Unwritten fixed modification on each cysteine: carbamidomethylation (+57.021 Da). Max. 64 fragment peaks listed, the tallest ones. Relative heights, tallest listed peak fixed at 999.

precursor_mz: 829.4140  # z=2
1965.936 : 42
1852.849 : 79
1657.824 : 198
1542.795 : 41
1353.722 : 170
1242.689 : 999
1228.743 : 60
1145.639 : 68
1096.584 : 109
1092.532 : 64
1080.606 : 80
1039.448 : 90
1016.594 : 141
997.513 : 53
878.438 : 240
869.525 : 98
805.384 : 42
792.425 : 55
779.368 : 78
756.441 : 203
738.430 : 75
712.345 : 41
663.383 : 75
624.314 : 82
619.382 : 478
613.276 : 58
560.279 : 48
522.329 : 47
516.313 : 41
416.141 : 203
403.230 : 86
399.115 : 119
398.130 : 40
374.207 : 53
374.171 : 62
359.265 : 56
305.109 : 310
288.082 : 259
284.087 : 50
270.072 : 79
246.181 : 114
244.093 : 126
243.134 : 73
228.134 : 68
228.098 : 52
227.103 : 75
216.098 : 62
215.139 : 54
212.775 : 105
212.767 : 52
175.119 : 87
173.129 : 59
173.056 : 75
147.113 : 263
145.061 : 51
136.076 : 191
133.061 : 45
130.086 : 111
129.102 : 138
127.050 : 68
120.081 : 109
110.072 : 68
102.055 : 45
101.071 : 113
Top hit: N[Deamidated]GDQPEFIHPYIVK
ID confidence: 50%
Not ruled out: N[Deamidated]GDQPEFIHPYLVK (50%)
Peak assignments (first sequence): 101.07 = imm(Q), 102.06 = imm(E), 110.07 = imm(H), 120.08 = imm(F), 129.10 = y1-H2O+, 130.09 = y1-NH3+, 136.08 = imm(Y), 145.06 = a2+, 147.11 = y1+, 173.06 = b2+, 216.10 = DQ-CO internal, 227.10 = PE internal, 244.09 = DQ internal, 246.18 = y2+, 270.07 = b3-H2O+, 288.08 = b3+, 359.27 = y3+, 374.17 = PEF internal, 374.21 = PYI internal, 398.13 = b4-H2O+, 399.12 = b4-NH3+, 416.14 = b4+, 522.33 = y4+, 619.38 = y5+, 624.31 = PEFIH internal, 756.44 = y6+, 869.53 = y7+, 1016.59 = y8+, 1039.45 = b9+, 1145.64 = y9+, 1242.69 = y10+, 1353.72 = y11-NH3+, 1542.80 = y13+, 1657.82 = precursor+

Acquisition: Derived from Nicotiana benthamiana. The sample: material: leaf; extract: streptavidin-enriched biotinylated proteins; treatment: biotin labelling; method: Q Exactive HF, top7; pooled peak list. The sample was digested using trypsin. Peaks come from MaxQuant's processed lists, in which most multiply charged fragments are given as 1+.